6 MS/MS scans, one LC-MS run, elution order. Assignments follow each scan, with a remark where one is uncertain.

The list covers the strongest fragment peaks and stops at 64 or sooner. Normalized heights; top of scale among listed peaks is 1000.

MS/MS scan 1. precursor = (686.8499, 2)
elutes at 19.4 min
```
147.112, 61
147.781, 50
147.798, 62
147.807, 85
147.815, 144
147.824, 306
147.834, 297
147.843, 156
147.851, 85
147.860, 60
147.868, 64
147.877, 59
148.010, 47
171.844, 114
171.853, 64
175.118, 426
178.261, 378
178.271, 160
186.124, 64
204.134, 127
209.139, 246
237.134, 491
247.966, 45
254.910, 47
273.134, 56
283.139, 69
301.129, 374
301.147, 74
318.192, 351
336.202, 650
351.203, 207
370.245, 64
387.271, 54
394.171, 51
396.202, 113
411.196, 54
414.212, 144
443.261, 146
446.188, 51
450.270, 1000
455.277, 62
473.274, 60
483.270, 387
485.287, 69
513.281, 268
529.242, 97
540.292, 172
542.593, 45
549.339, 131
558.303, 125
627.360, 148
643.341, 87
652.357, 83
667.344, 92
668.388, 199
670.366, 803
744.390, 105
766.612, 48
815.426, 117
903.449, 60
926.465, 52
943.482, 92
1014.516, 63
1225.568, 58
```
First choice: GAQTAQATAEPAAGK as its M+1 isotope
How sure: 85%
What each peak is: 147.112: y(1)+ | 186.124: y(2)-H2O+ | 204.134: y(2)+ | 411.196: b(5)-H2O+ | 443.261: y(5)+ | 643.341: y(7)+ | 744.390: y(8)+ | 815.426: y(9)+ | 926.465: y(10)-NH3+ | 943.482: y(10)+ | 1014.516: y(11)+ | 1225.568: b(14)+

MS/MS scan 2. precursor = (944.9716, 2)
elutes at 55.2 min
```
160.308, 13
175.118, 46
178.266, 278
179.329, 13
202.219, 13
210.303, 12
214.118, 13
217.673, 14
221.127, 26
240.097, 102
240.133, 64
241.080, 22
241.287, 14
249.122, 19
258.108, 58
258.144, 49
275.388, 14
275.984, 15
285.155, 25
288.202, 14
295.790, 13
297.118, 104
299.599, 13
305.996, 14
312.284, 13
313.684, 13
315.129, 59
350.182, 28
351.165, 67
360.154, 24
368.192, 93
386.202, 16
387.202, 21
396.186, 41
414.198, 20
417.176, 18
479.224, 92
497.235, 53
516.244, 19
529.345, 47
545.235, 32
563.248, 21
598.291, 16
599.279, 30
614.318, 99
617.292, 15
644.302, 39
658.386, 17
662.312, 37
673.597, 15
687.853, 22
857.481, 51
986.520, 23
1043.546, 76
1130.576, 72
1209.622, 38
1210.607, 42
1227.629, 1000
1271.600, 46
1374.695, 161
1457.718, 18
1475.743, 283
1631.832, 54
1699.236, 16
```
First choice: EQGVTFPAIGSQAAEQAK[+57.0215]
How sure: 30%
Competing matches: EQGVTFPAIGSQAAE[+57.0215]QAK (5%)
What each peak is for the leading candidate: 221.127: internal-TF-CO | 240.097: b(2)-H2O+ | 241.080: b(2)-NH3+ | 249.122: internal-TF | 258.108: b(2)+ | 258.144: y(2)-NH3+ | 285.155: internal-QGV | 297.118: b(3)-H2O+ | 315.129: b(3)+ | 386.202: y(3)-NH3+ | 396.186: b(4)-H2O+ | 414.198: b(4)+ | 497.235: b(5)-H2O+ | 614.318: y(12)++ | 644.302: b(6)-H2O+ | 662.312: b(6)+ | 687.853: y(13)++ | 1130.576: y(11)+ | 1209.622: y(12)-H2O+ | 1210.607: y(12)-NH3+ | 1227.629: y(12)+ | 1374.695: y(13)+ | 1475.743: y(14)+ | 1631.832: y(16)+

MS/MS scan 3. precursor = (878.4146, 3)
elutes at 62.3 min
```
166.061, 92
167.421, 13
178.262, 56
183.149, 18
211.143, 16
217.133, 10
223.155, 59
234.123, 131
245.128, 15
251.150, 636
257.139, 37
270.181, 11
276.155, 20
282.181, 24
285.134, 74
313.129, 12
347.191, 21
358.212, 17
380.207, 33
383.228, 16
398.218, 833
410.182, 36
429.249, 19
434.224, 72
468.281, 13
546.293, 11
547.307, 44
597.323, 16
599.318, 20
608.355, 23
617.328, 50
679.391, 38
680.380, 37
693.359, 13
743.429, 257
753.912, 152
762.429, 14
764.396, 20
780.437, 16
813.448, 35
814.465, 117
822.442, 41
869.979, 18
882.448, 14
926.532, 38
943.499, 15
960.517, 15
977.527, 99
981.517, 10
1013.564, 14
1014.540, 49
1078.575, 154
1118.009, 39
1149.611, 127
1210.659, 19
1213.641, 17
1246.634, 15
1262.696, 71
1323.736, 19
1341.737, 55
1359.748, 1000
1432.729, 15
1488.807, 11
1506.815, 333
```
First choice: unknown

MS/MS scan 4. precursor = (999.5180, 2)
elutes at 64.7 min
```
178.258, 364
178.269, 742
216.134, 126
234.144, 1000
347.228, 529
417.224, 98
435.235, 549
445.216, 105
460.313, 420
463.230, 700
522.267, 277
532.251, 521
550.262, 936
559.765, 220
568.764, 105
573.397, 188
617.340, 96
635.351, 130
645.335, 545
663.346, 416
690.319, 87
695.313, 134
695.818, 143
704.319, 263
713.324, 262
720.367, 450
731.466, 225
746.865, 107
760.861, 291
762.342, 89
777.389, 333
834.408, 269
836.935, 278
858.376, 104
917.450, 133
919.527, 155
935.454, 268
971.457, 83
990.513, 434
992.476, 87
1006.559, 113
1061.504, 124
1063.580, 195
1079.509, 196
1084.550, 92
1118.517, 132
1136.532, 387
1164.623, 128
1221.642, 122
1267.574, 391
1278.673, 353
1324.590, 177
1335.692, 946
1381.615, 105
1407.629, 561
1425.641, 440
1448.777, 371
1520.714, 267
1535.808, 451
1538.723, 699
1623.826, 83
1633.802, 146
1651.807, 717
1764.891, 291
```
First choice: unknown

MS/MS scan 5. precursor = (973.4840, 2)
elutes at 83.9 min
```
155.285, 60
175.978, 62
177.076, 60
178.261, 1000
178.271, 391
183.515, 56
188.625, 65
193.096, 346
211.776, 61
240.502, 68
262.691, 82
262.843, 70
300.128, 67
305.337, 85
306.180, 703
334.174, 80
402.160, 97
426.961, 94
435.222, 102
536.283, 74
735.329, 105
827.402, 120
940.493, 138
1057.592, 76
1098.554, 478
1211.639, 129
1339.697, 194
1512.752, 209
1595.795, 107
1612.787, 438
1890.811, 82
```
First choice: [+57.0215]-YITGDQLGTLYQDFVR
How sure: 70%
What each peak is: 193.096: a(1)+ | 306.180: a(2)+ | 334.174: b(2)+ | 402.160: internal-TGDQ | 435.222: b(3)+ | 536.283: y(4)+ | 735.329: b(6)+ | 827.402: y(6)+ | 940.493: y(7)+ | 1098.554: y(9)+ | 1211.639: y(10)+ | 1339.697: y(11)+ | 1612.787: y(14)+

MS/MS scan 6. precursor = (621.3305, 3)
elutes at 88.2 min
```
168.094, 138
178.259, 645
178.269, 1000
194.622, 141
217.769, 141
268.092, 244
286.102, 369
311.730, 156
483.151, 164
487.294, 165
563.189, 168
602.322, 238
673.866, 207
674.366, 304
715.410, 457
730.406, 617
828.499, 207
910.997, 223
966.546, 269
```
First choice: DSTVLSFFHILN[+0.9840]GAALR
How sure: 90%
What each peak is: 286.102: b(3)-H2O+ | 487.294: y(5)+ | 602.322: y(6)+ | 673.866: y(12)++ | 674.366: y(12)++ M+1 | 715.410: y(7)+ | 730.406: y(13)++ | 828.499: y(8)+

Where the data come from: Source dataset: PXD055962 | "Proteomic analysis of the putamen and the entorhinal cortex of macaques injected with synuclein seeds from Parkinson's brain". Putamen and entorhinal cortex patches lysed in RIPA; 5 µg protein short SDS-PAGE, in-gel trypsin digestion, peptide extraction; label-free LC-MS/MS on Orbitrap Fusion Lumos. Sample conditions: organism: Papio (baboon). The digest was prepared with trypsin. The instrument was Orbitrap Fusion Lumos, and the fragmentation method was HCD.